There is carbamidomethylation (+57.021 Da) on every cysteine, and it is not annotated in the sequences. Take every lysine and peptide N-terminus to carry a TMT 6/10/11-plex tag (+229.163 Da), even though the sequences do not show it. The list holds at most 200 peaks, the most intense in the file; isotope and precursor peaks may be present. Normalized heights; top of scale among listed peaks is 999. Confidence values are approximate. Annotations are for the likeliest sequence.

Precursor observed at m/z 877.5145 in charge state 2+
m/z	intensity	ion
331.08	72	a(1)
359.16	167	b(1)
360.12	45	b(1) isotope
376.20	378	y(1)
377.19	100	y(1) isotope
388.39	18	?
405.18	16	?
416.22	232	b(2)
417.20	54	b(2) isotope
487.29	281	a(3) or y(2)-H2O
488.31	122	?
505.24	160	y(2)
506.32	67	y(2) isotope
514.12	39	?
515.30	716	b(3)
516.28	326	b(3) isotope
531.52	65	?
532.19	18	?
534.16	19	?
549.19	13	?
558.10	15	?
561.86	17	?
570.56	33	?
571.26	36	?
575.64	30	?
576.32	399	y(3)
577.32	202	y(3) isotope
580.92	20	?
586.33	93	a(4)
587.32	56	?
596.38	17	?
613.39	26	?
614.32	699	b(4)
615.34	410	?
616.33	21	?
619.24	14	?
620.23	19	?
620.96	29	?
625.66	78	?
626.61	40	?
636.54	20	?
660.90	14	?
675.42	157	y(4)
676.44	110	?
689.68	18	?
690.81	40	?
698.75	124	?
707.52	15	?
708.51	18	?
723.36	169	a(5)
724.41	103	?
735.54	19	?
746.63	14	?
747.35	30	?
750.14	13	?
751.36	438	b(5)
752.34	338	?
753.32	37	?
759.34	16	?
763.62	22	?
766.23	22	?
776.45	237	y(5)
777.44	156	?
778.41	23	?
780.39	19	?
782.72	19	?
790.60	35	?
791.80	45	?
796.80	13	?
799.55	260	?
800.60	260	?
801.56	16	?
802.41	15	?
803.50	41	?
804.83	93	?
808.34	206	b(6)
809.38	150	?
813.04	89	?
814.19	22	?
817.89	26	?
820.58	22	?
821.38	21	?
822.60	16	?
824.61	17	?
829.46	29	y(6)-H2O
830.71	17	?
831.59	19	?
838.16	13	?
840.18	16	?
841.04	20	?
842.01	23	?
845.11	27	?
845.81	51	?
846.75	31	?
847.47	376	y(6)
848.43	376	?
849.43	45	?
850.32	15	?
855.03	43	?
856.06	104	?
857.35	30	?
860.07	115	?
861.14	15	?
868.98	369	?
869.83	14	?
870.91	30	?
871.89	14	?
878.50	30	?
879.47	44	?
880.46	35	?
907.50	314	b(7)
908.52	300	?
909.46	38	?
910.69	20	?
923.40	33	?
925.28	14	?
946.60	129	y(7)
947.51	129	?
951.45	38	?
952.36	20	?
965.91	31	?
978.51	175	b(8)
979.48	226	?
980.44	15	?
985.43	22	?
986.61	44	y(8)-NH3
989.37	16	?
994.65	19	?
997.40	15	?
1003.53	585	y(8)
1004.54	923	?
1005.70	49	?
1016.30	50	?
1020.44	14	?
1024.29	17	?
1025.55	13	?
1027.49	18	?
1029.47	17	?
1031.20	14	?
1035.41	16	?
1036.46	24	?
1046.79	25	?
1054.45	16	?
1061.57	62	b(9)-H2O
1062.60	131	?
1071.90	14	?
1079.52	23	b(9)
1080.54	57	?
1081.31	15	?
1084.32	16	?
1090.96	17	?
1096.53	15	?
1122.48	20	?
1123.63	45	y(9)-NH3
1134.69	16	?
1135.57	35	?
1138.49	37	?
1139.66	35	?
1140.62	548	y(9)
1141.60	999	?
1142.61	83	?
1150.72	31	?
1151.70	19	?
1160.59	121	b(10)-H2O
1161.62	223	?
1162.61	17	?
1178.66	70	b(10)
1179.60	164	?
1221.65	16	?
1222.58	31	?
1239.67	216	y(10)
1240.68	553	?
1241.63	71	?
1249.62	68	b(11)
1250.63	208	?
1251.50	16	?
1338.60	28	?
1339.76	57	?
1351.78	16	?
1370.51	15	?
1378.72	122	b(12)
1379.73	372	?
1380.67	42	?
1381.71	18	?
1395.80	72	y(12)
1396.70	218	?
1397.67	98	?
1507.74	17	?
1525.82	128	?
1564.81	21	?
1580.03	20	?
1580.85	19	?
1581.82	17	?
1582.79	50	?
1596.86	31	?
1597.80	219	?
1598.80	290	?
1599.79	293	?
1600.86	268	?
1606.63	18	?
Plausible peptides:
- EGVVHGVATVAEK	near certain, 99%
Modified residues: only the fixed ones; Formula: C72[13C]8H134N18[15N]2O23; Calculated monoisotopic mass: 1753.0140 Da; Precursor mass error: +0.3 ppm; From protein: Alpha-synuclein (SNCA, P37840); Position in protein: 46-58; Species: Homo sapiens; Residues the ladder does not order: none

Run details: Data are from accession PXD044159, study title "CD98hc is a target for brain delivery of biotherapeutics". The sample originates from Homo sapiens. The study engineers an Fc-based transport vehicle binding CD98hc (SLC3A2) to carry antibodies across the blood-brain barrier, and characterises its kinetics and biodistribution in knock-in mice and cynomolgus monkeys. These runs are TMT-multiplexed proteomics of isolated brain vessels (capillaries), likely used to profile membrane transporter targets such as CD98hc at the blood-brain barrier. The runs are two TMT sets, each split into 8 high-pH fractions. enzyme=trypsin. Instrument and fragmentation method: Orbitrap Fusion, CID. Fragment masses are of low resolution, good to about 0.5 m/z.